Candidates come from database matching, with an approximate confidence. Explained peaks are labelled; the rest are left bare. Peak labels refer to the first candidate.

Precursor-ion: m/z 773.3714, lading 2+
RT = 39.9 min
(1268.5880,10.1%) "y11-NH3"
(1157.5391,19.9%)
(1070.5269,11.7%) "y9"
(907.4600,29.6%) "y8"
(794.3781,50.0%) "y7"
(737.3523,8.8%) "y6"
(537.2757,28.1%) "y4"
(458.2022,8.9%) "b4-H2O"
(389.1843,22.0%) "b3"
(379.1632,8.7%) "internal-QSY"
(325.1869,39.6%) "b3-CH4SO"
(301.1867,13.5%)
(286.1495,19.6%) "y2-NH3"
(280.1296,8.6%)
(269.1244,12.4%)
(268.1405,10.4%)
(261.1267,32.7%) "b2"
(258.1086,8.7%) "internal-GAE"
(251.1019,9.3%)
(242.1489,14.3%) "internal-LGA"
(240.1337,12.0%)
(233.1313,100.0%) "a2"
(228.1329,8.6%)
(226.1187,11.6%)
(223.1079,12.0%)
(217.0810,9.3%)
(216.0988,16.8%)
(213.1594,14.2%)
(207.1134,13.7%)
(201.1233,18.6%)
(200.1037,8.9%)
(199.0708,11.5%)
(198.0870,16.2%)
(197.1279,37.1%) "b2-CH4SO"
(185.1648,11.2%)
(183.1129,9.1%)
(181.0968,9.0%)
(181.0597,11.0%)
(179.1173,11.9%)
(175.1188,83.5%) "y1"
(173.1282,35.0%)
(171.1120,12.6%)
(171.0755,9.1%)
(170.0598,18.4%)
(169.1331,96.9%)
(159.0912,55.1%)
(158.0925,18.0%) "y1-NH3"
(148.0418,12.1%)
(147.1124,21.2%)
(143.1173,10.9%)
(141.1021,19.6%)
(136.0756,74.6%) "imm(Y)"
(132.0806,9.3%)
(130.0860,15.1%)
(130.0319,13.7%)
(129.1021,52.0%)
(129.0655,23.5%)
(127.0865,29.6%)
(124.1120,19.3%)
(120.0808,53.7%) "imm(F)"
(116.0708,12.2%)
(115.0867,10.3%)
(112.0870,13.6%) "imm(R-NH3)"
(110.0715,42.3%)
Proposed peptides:
* M(ox)LQSYLGAESFQR	0.99
Precursor mass error: -0.7 ppm; Matched intensity: 46%; Bond coverage: 8 of 12; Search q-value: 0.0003; Precursor neutral mass: 1544.728 Da; Stretches of unproven order: M1-L2, A8-E9, S10-Q12

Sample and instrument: Protein digestion was performed with trypsin. Ion dissociation was performed by HCD.